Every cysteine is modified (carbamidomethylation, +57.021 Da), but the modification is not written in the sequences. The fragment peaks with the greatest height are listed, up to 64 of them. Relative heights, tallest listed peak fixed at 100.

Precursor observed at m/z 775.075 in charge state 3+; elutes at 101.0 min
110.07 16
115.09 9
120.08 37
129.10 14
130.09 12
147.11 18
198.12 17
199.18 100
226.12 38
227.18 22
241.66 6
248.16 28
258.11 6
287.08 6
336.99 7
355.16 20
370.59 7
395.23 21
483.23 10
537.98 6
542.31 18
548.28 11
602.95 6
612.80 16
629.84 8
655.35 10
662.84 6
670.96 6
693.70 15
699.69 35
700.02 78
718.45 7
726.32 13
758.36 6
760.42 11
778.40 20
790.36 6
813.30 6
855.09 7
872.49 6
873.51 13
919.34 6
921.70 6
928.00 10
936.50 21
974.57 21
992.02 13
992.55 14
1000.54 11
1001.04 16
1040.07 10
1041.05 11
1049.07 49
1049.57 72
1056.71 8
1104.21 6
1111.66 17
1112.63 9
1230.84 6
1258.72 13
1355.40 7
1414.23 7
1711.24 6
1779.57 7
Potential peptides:
- IIPQEQENIFHTIFAFFTK | 0.90
Formula: C112H163N25O29
Monoisotopic mass: 2322.2049 Da
Source protein: Integrin alpha-9 (ITGA9, Q13797)
Position in protein: 865-883
Organism: Homo sapiens
Order taken from the database: P3-I9, F10-F16
Peak assignments: imm H 110.07, imm F 120.08, y1-H2O 129.10, y1-NH3 130.09, y1 147.11, a2 199.18, b2 227.18, y2 248.16, int. PQE 355.16, y3 395.23, y10++ 629.84, y17+++ 699.69, y17+++ iso1 700.02

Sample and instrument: Sample origin: Homo sapiens. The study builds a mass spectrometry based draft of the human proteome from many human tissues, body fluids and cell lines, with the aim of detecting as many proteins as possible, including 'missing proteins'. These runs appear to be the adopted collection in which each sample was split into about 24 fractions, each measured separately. Fragment ions were generated by HCD.